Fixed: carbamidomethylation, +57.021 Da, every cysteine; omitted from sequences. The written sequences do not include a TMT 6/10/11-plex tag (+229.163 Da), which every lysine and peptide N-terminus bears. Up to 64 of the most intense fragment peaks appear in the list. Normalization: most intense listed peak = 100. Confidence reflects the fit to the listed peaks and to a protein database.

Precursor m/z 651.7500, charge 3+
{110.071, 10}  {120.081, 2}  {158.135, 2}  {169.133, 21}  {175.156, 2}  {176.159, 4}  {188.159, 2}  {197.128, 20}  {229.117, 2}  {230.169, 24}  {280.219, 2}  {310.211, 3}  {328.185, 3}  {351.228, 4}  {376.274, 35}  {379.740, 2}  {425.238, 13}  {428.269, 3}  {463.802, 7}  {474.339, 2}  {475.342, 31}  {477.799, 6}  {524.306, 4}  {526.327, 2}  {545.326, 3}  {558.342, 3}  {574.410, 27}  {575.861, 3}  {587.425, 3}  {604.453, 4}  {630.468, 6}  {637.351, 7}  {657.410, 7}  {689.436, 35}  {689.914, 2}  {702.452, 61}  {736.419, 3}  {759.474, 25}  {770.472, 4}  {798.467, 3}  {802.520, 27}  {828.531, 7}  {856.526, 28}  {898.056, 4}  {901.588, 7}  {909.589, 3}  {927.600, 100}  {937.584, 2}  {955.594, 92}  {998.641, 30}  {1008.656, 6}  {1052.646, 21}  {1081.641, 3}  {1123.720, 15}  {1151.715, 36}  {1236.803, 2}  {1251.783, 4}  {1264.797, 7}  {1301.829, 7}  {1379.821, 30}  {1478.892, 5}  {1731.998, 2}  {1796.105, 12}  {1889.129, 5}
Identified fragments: y1+ +K (376.274), y2+ +V (475.342), y3+ +V (574.410), y4+ +D (689.436), y5+ +I (802.520), y6+ +V (901.588), y7+ +P (998.641), y10+ +GPV (1251.783), b1+ +K (587.425), b2+ +D (702.452), b3+ +G (759.474), b4+ +P (856.526), b5+ +V (955.594), b6+ +P (1052.646), b7+ +V (1151.715), b8+ +I (1264.797), b9+ +D (1379.821), b10+ +V (1478.892), b5-H2O+ (937.584), a4+ (828.531), a5+ (927.600), a7+ (1123.720), a8+ (1236.803), PV-CO internal (169.133), PV internal (197.128), ID internal (229.117), PVI internal (310.211), VID internal (328.185), PVID internal (425.238), PVIDV internal (524.306), tag ion (230.169)
Top hit: KDGPVPVIDVVK
Estimated probability: 99%
Mods: only the fixed ones | Chemical formula: C82[13C]12H160N17[15N]3O23 | Calculated monoisotopic mass: 1952.2279 Da | Explained intensity: 84% | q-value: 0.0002 | From protein: Large ribosomal subunit protein uL15 (NEMVEDRAFT_v1g85854, A7RLF6) | Residues: 80-91 | Taxon: Nematostella vectensis

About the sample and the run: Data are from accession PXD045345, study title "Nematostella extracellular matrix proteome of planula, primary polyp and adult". Sample from Nematostella vectensis. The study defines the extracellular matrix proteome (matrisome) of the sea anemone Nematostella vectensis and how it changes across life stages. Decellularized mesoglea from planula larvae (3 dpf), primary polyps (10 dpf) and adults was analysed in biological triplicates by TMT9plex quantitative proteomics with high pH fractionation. Conditions of this sample: material: decellularized mesoglea (extracellular matrix). Digestion protease: trypsin. These spectra were measured on Q Exactive.